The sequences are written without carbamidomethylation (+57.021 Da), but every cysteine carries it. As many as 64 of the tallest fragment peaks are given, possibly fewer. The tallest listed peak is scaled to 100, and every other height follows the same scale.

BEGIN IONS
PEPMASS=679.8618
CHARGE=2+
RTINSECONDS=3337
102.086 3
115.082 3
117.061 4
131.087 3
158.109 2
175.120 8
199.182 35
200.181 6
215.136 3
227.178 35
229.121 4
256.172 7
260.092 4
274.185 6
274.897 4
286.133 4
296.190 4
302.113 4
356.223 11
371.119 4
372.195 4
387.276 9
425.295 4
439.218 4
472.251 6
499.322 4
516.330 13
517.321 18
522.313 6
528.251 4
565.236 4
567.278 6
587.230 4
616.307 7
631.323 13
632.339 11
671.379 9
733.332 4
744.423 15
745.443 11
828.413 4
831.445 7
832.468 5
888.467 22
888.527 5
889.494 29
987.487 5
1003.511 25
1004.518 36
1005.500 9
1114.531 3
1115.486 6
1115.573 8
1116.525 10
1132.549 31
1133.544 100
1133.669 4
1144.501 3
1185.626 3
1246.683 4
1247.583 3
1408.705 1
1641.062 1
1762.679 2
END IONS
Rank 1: LIEDGSLDELVR (prob. 99%)
Modifications: none
Theoretical neutral mass: 1357.7089 Da
Error: +0.1 ppm
Neutral mass: 1357.709 Da
Fragment annotation: 175.120: y1; 274.185: y2; 387.276: y3; 744.423: y6; 831.445: y7; 888.467: y8; 1003.511: y9; 1132.549: y10; 227.178: b2; 356.223: b3; 1114.531: y10-H2O; 199.182: a2

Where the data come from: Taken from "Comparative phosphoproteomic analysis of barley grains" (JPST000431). Sample details: organism: Hordeum vulgare; material: seed embryo; extract: phosphopeptide enrichment (HAMMOC). Protease: trypsin. Instrument = TripleTOF 5600.